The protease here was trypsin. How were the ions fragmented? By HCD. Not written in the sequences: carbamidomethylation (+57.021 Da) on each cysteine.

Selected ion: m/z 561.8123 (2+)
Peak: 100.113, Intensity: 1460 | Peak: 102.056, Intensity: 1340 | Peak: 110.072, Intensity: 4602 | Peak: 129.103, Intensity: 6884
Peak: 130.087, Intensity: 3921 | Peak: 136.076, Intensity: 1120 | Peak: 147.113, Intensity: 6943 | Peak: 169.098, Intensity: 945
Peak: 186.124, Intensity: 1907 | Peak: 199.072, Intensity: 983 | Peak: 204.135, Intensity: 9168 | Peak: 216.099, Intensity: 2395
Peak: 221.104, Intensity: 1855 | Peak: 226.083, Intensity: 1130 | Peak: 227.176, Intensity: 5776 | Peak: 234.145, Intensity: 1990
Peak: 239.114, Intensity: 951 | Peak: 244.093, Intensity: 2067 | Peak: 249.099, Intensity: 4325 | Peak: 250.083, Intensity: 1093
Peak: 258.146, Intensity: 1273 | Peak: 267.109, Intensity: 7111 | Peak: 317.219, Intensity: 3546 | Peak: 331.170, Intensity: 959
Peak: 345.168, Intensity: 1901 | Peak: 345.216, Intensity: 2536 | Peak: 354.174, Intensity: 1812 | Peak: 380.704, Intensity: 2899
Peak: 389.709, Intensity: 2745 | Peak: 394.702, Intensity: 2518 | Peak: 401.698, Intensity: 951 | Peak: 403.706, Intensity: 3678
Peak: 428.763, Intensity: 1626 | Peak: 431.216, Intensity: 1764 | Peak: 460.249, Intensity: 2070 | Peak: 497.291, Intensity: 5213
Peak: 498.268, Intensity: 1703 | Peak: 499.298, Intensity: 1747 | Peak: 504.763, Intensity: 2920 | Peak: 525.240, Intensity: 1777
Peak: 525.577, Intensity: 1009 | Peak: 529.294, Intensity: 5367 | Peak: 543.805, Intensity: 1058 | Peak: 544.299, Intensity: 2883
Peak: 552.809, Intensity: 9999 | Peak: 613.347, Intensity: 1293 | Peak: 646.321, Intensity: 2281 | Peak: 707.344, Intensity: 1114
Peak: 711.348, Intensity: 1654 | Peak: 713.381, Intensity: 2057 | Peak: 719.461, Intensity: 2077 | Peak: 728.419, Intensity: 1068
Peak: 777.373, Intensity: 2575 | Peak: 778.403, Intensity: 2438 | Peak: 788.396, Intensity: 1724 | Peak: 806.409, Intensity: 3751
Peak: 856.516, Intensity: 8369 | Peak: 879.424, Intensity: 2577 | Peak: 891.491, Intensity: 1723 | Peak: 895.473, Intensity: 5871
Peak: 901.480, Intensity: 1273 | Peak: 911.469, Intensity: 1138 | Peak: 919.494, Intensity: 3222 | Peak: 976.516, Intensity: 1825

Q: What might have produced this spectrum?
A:
1. EHHRFVIGK: 99%

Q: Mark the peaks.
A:
102.056 a1
110.072 immonium H
129.103 y1-H2O
130.087 y1-NH3
147.113 y1
186.124 y2-H2O
204.135 y2
239.114 a2
249.099 b2-H2O
267.109 b2
317.219 y3
345.168 b5-H2O^2
354.174 b5^2
394.702 b6-H2O^2
403.706 b6^2
428.763 y7^2
460.249 b7^2
497.291 y8^2
552.809 p-H2O^2
707.344 b5
719.461 y6
788.396 b6-H2O
806.409 b6
856.516 y7
891.491 a7
901.480 b7-H2O
919.494 b7
976.516 b8

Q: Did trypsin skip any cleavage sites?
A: 1 (after R4).

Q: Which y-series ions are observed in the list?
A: y1, y2, y3, y6, y7 and y8.

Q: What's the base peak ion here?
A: m/z 552.809 is identified as p-H2O^2, representing the whole peptide after loss of water.